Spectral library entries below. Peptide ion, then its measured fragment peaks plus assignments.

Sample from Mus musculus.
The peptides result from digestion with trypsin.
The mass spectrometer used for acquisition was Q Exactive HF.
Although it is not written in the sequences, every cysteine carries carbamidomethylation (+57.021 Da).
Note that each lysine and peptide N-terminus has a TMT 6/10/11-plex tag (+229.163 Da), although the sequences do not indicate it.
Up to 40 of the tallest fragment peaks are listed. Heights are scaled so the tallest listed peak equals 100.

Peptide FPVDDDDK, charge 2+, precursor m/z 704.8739
picco 112.0875: 4
picco 116.0713: 5
picco 120.0815: 14 [imm F]
picco 158.0928: 10
picco 169.1340: 5
picco 173.1503: 5
picco 175.1196: 26
picco 175.1565: 7
picco 180.0151: 15
picco 188.1602: 10
picco 230.1709: 100 [cleaved tag]
picco 245.1251: 8
picco 289.2079: 6
picco 316.1629: 9
picco 317.2034: 10
picco 349.2447: 19 [a1]
picco 376.2768: 20 [y1]
picco 377.1813: 5
picco 377.2397: 25 [b1]
picco 491.3047: 9 [y2]
picco 505.2823: 5
picco 592.3159: 12
picco 606.3311: 6 [y3]
picco 635.8385: 8
picco 682.8148: 4
picco 688.3867: 6 [b4]
picco 695.3204: 5
picco 695.8221: 10
picco 711.3867: 4
picco 721.3619: 8 [y4]
picco 739.3810: 5
picco 808.4044: 5
picco 810.4255: 6
picco 826.4158: 10
picco 836.3835: 6 [y5]
picco 1032.5059: 18 [y7]
picco 1033.4087: 7
picco 1233.5132: 4
picco 1249.5194: 9
picco 1250.5165: 22
Posterior probability: 0.99

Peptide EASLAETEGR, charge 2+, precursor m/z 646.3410
picco 100.0513: 8
picco 102.0557: 16 [imm E]
picco 112.0875: 15 [imm R-NH3]
picco 115.0872: 7
picco 116.0712: 9
picco 158.0929: 29 [y1-NH3]
picco 172.1086: 8
picco 173.0925: 6 [AE-CO internal]
picco 175.1195: 40 [y1]
picco 176.1602: 6
picco 188.1602: 11
picco 201.0874: 7 [AE internal]
picco 203.1032: 6 [ET-CO internal]
picco 215.1145: 14 [y2-NH3]
picco 230.1707: 59 [cleaved tag]
picco 231.0981: 7 [ET internal]
picco 232.1410: 73 [y2]
picco 331.2186: 21 [a1]
picco 359.2135: 32 [b1]
picco 430.2503: 16 [b2]
picco 445.2051: 6 [y4-NH3]
picco 462.2318: 27 [y4]
picco 517.2842: 30 [b3]
picco 602.3722: 8 [a4]
picco 612.3564: 6 [b4-H2O]
picco 630.3672: 33 [b4]
picco 637.3285: 7 [parent-H2O 2+]
picco 662.3124: 7 [y6]
picco 701.4049: 40 [b5]
picco 802.4498: 5 [a6]
picco 830.4475: 31 [b6]
picco 862.4279: 11 [y8]
picco 913.4792: 6 [b7-H2O]
picco 931.4938: 8 [b7]
picco 933.4665: 25 [y9]
picco 1060.5396: 8 [b8]
picco 1062.5074: 9
picco 1116.5194: 12
picco 1133.5360: 8
picco 1134.5421: 100
Posterior probability: 0.99